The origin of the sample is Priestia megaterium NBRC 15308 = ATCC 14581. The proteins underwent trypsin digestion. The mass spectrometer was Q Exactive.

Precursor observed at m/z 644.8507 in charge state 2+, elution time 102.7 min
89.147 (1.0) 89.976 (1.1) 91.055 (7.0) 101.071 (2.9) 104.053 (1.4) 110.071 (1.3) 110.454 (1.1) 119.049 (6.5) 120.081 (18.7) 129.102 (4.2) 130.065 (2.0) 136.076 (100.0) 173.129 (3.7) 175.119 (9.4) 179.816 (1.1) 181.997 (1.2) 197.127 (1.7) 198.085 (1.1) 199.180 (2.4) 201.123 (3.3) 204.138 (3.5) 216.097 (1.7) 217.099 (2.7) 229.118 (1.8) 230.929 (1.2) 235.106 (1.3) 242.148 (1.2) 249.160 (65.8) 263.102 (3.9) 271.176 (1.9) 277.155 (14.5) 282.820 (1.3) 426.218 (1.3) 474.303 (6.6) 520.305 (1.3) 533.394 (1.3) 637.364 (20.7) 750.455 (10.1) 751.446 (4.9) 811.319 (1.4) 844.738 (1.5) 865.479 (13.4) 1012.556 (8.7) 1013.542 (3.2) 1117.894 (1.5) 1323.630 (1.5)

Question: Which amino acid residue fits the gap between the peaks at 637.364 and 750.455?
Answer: The match is leucine or isoleucine (L/I): gap 113.091, residue mass 113.084.

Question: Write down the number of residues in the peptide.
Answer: The peptide is 10 residues long.

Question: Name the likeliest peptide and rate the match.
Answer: YLFDIYSVLR
ID confidence: 99%

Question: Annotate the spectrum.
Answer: imm(F) 120.081, imm(Y) 136.076, y1 175.119, internal DI-CO 201.123, internal DI 229.118, internal FD-CO 235.106, a2 249.160, internal FD 263.102, y2-NH3 271.176, b2 277.155, y4 474.303, y5 637.364, y6 750.455, y7 865.479, y8 1012.556